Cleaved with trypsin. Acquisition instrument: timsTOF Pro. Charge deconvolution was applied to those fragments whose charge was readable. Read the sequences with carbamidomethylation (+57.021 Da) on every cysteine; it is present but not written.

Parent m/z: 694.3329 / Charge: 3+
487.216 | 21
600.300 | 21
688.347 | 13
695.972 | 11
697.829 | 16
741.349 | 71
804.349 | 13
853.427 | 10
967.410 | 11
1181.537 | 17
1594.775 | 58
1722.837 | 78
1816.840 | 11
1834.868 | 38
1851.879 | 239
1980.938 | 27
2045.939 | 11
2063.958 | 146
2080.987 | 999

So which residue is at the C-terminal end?
It is lysine (K).

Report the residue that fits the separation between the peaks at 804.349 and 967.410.
They sit 163.061 apart, and that matches tyrosine (Y) (residue mass 163.063).

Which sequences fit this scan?
TQEQISNVK[hydroxyisobutyryl]YHEDFEK
Confidence in the match: fairly confident

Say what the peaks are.
804.35 is y6+; 967.41 is y7+; 1181.54 is y8+; 697.83 is y10++; 741.35 is y11++; 1594.78 is y12+; 1722.84 is y13+; 1851.88 is y14+; 487.22 is b4+; 600.30 is b5+; 1834.87 is y14-NH3+; 2080.99 is precursor+

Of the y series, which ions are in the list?
y6, y7, y8, y10, y11, y12, y13 and y14.

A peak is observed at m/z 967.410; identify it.
You are looking at y7+ at m/z 967.410, which corresponds to the last 7 residues (YHEDFEK), charge 1+.